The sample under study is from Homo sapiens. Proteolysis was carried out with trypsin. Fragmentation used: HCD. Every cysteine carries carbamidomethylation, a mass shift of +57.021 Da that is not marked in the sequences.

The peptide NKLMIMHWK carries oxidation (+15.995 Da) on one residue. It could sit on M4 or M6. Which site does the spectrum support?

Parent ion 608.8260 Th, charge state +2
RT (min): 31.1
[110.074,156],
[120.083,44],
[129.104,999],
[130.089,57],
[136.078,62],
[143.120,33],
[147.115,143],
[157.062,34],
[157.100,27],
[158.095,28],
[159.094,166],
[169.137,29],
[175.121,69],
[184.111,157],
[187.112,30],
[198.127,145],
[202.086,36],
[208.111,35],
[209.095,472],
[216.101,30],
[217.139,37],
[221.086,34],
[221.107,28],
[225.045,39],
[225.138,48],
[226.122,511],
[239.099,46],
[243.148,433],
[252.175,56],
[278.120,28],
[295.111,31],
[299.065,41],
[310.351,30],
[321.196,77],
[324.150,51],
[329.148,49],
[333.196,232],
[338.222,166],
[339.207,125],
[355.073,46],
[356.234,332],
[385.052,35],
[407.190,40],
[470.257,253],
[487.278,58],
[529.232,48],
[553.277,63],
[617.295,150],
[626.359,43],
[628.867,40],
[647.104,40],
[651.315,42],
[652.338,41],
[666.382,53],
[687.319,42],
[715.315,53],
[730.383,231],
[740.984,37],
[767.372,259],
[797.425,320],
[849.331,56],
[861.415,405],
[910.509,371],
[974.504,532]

The evidence from b4 at 487.278, y4 at 617.295 and y5 at 730.383 fits M6 and not M4. M6 is the site: NKLMIM[Oxidation]HWK.

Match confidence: 99%
Fragment ions:
129.10 y1-H2O
974.50 y7
226.12 b2-NH3
243.15 b2
861.42 y6
910.51 y7-CH4SO
356.23 b3
797.43 y6-CH4SO
470.26 y3
333.20 y2
730.38 y5
159.09 imm(W)
338.22 b3-H2O
110.07 imm(H)
617.30 y4
147.12 y1
339.21 b3-NH3
487.28 b4
130.09 y1-NH3
666.38 y5-CH4SO
324.15 HW internal
225.14 b2-H2O
529.23 MIM[Oxidation]H internal